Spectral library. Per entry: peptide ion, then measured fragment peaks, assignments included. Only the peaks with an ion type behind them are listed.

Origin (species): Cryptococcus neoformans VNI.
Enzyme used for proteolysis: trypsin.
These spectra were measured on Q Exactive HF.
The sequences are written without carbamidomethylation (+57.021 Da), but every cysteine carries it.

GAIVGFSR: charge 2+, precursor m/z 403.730
{72.08, 50} <immonium V>
{86.10, 1000} <immonium L/I>
{101.07, 66} <a2>
{120.08, 15} <immonium F>
{129.07, 55} <b2>
{175.12, 31} <y1>
{185.16, 143} <internal IV-28>
{207.11, 75} <internal FS-28>
{213.16, 70} <internal IV>
{214.15, 35} <a3>
{235.11, 14} <internal FS>
{242.15, 370} <b3>
{245.12, 18} <y2-17>
{262.15, 22} <y2>
{283.16, 12} <y5^2>
{313.22, 39} <a4>
{339.70, 15} <y6^2>
{341.22, 28} <b4>
{409.22, 56} <y3>
{466.24, 673} <y4>
{565.31, 500} <y5>
{678.39, 44} <y6>
Probability: 0.99